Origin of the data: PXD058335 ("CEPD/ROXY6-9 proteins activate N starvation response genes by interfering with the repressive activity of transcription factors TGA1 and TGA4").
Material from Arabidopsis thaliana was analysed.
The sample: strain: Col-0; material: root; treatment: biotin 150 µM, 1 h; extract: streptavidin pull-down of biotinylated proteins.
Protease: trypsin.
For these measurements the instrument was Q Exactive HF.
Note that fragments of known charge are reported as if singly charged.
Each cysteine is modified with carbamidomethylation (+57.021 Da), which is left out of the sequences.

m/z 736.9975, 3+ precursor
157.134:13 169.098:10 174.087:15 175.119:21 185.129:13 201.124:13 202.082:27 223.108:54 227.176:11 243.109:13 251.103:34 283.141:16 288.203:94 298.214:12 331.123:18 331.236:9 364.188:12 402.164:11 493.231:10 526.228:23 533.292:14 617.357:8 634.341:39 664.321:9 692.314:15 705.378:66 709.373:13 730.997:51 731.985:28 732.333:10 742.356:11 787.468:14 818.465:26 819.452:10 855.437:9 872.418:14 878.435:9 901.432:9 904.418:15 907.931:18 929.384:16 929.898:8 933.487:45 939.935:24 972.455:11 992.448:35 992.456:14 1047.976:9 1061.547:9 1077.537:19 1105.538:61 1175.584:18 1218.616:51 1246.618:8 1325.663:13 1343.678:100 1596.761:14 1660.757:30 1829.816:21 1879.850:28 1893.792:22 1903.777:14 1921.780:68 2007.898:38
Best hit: NSEAFSSNSIAM(+15.99)EGILSELR and a calcium ion in place of two protons (+37.947 Da), position not fixed by the fragments
Chance of being right: 0.40
Next best: something unlisted (confidence 0.60)
Annotation: y1 175.119, y2 288.203, y5 617.357, y7 787.468, y15 1660.757, y16++ 904.418, y17++ 939.935, y18 2007.898, y19++ 1047.976, b2 202.082, b3 331.123, b4 402.164, b18 1921.780, y15-CH4SO 1596.761, y16-CH4SO++ 872.418, y17-CH4SO++ 907.931, b18-H2O 1903.777, a2 174.087, a18 1893.792, parent-H2O+++ 730.997